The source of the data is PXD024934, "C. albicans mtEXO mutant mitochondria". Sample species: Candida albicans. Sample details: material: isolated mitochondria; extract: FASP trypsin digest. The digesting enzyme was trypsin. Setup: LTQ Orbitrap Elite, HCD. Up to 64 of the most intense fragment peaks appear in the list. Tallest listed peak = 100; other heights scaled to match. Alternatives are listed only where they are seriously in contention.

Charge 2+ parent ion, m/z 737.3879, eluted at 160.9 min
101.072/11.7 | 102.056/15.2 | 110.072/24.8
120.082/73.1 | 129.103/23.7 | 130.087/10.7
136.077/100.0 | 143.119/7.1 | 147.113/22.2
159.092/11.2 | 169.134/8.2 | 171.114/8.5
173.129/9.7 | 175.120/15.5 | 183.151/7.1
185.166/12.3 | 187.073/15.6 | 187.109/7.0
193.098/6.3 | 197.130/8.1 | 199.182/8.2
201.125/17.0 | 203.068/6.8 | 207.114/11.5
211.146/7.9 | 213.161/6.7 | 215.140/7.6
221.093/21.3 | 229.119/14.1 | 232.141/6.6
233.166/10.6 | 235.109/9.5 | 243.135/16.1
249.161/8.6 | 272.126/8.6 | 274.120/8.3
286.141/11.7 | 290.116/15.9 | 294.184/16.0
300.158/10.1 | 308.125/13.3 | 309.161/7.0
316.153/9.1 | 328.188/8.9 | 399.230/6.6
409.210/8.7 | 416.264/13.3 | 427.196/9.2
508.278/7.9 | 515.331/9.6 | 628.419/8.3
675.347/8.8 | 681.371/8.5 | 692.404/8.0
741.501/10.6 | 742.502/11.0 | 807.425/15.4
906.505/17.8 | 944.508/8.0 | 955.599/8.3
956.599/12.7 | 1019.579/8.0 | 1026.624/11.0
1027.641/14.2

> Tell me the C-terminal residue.
Residue: lysine (K).

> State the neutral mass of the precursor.
Multiplying (m/z − 1.00728) by 2 gives a neutral mass of 1472.761 Da.

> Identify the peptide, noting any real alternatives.
YGSFIVDALVDFK
Confidence: very strong, 99%
Also possible: none found

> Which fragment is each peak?
- immonium Y, 136.077
- immonium F, 120.082
- y1-H2O, 129.103
- y1, 147.113
- b2, 221.093
- y8, 906.505
- y2, 294.184
- b3-H2O, 290.116
- y7, 807.425
- b3, 308.125
- int VDA, 286.141
- y1-NH3, 130.087
- int DAL, 300.158
- int IVD, 328.188
- y3, 409.210
- y6, 692.404
- y9, 1019.579
- y4, 508.278
- a2, 193.098
Likely co-fragmented peptide: SDLEADVLLVAIGR (2+), giving y1 175.120, b2 203.068, y2 232.141, b3 316.153, y4 416.264, y5 515.331, y6 628.419, y7 741.501, y9 955.599